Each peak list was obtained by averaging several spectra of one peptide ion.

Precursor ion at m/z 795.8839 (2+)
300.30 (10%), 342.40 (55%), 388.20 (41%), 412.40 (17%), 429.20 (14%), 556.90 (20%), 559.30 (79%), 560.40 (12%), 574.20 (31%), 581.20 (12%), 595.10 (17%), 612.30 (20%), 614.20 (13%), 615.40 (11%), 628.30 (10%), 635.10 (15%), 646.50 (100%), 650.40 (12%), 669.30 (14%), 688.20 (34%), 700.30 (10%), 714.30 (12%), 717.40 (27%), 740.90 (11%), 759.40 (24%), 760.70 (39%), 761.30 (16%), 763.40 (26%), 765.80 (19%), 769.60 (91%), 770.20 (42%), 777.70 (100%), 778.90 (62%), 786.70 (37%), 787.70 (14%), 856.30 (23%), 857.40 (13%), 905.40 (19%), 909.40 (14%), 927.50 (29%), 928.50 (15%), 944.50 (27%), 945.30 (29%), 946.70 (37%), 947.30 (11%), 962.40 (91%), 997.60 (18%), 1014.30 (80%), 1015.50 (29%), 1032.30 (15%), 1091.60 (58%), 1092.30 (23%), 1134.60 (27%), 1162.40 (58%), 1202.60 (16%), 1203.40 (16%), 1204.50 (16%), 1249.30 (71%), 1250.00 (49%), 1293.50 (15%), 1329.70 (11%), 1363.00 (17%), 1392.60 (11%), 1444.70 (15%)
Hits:
- NNLSAEGTSASPSLDK 0.99
Modifications: none
Chemical formula: C64H107N19O28
Matched intensity: 44%
Bonds covered: 10 of 15
Annotated peaks: 342.40 b3, 429.20 b4, 559.30 y5, 560.40 y5 iso1, 612.30 b6-NH3, 628.30 y6-H2O, 646.50 y6, 669.30 b7-NH3, 700.30 y7-NH3, 717.40 y7, 786.70 precursor-H2O++, 856.30 b9-H2O, 905.40 y9, 927.50 b10-H2O, 928.50 b10-H2O iso1, 944.50 y10-H2O, 945.30 b10, 962.40 y10, 1032.30 b11, 1091.60 y11, 1162.40 y12, 1249.30 y13, 1329.70 b14, 1444.70 b15

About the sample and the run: The sample is from Schizosaccharomyces pombe. The spectra were recorded with CID fragmentation. Fragment masses are of low resolution, good to about 0.5 m/z.